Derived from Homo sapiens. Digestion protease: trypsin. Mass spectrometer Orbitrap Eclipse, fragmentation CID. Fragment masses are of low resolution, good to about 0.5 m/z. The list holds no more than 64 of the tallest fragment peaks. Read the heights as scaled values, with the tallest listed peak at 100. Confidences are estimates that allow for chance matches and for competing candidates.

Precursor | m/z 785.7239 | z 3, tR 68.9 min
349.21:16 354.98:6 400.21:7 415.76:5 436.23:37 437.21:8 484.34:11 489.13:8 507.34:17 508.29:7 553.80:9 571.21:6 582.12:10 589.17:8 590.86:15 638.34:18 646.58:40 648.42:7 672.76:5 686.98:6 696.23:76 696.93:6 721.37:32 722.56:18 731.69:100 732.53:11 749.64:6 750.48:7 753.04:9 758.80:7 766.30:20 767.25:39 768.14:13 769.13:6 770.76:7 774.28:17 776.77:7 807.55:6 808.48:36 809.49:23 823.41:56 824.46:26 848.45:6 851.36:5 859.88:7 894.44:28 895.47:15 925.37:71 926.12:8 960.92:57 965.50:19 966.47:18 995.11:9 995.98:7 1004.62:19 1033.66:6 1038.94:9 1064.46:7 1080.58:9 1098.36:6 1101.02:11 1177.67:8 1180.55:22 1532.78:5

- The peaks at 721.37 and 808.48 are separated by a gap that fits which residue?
  A gap of 87.11 fits serine (S), residue mass 87.03.

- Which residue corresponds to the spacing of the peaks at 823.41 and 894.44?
  Here the gap is 71.03, a match for alanine (A) with its residue mass of 71.04.

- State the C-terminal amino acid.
  R (arginine).

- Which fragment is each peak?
  349.21 y3+; 436.23 y4+; 638.34 y6+; 766.30 y7+; 823.41 y8+; 894.44 y9+; 965.50 y10+; 1064.46 y11+; 774.28 y15++; 721.37 b4+; 808.48 b5+; 1033.66 b7+; 646.58 b9++; 696.23 b10++; 731.69 b11++; 1532.78 b12+; 767.25 b12++; 960.92 b16++; 686.98 b10-H2O++; 995.11 b17-H2O++; 507.34 b2+ or y5+; 925.37 y18++ or b15++; 437.21 y4+ isotope; 722.56 b4+ isotope; 809.49 b5+ isotope; 824.46 y8+ isotope; 895.47 y9+ isotope

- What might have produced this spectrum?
  - (tmtpro)-AMTLSPQEEVAAGQMASSSR: 0.99